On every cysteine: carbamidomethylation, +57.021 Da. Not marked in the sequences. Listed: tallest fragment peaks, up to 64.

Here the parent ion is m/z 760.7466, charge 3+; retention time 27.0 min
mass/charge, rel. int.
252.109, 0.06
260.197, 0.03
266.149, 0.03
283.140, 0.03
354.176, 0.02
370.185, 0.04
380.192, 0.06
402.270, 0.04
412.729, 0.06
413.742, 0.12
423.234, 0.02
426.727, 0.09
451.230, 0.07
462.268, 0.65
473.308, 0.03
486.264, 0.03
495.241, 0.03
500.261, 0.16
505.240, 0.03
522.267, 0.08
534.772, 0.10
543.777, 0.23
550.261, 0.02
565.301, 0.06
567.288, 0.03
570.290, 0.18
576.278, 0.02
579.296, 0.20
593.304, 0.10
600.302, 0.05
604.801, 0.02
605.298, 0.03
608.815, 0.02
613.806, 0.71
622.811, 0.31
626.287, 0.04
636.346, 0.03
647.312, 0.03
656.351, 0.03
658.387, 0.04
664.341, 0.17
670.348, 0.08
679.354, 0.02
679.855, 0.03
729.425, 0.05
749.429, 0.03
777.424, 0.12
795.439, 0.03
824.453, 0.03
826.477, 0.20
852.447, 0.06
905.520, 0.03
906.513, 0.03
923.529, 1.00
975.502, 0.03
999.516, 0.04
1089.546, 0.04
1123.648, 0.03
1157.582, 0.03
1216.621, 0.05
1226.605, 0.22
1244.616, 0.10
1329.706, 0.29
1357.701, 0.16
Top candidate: HNSRPFIFSASIPPANAAAALK 99%
Modified residues: none
Error: +0.2 ppm
Share of listed intensity explained: 84%
Bonds covered: 16 of 21
Precursor neutral mass: 2279.218 Da
Ion assignments: 252.11: b2; 260.20: y2; 266.15: int(PPA); 283.14: int(PAN); 354.18: int(PANA); 370.19: b6(2+); 380.19: int(PPAN); 402.27: y4; 413.74: y9(2+); 426.73: b7(2+); 451.23: int(PPANA); 462.27: y10(2+); 473.31: y5; 495.24: b4; 500.26: b8(2+); 522.27: int(PPANAA); 534.77: b9-18(2+); 543.78: b9(2+); 570.29: b10-18(2+); 579.30: b10(2+); 613.81: b11-18(2+); 622.81: b11(2+); 658.39: y7; 670.35: b12-18(2+); 679.35: b12(2+); 679.86: b12(2+)+i; 729.43: y8; 824.45: a7; 826.48: y9; 852.45: b7; 923.53: y10; 975.50: b19(2+); 999.52: b8; 1123.65: y12; 1157.58: b10; 1216.62: a11; 1226.61: b11-18; 1244.62: b11; 1329.71: a12; 1357.70: b12

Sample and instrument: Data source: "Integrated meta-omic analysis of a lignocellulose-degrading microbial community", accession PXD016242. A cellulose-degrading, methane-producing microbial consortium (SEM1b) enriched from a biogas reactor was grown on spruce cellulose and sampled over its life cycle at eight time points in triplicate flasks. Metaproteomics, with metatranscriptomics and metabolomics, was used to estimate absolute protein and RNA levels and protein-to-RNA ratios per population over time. Conditions of this sample: organism: SEM1b microbial consortium (Ruminiclostridium thermocellum, Coprothermobacter proteolyticus, Methanothermobacter thermautotrophicus and others); material: cells from culture; medium: spruce cellulose medium; time: 13 h. Proteins were digested with trypsin. Tandem mass spectra were obtained on Q Exactive by means of HCD fragmentation.